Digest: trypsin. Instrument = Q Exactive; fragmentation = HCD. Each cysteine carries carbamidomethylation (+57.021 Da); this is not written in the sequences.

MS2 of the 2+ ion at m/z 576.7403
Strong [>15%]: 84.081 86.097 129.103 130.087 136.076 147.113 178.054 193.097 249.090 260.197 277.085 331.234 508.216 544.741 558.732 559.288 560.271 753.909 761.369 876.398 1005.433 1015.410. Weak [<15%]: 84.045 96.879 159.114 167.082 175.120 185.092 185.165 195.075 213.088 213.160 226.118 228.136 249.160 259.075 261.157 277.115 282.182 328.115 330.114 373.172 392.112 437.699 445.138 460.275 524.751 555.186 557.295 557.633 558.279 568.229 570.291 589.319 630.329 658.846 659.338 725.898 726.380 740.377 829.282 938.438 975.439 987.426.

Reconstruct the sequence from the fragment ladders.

The precursor sits at m/z 576.7403 with charge 2+, so the neutral mass is 1151.466 Da.

The y series is read from the C-terminus and starts from water plus a proton (19.018):
y1 147.113: +128.095 = K
y2 260.197: +113.084 = L/I
y3 331.234: +71.037 = A
y4 460.275: +129.041 = E
y5 589.319: +129.044 = E
y7 761.369: +172.050 = a gap that fits D + G (order open)
y8 876.398: +115.029 = D
y9 1005.433: +129.035 = E
Delta mass, final y ion to intact peptide (MH+): 147.04 = M(+15.99)

The b-ion series, read from the N-terminus, with a start of 1.007 (one proton):
b2 277.085: +276.078 = a gap that fits E + M(+15.99) (order open)
b3 392.112: +115.027 = D

Result: M(ox)ED<gap 172.050>EEALK, incomplete where a mass is shown. Leu and Ile weigh the same, so both are written L.

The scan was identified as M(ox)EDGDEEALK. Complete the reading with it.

The gap of 172.050 is GD, calculated 172.048.
Calculated mass 1151.465 Da; observed 1151.466 Da.

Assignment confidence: confident, 99%
Interpreted peaks: 84.045 = imm(E-H2O); 84.081 = imm(K-NH3); 86.097 = imm(L/I); 129.103 = y1-H2O; 130.087 = y1-NH3; 147.113 = y1; 213.088 = b2-CH4SO; 249.090 = a2; 259.075 = b2-H2O; 260.197 = y2; 277.085 = b2; 328.115 = b3-CH4SO; 331.234 = y3; 392.112 = b3; 460.275 = y4; 544.741 = precursor-CH4SO²⁺; 568.229 = precursor-NH3²⁺; 589.319 = y5; 761.369 = y7; 829.282 = b8-CH4SO; 876.398 = y8; 987.426 = y9-H2O; 1005.433 = y9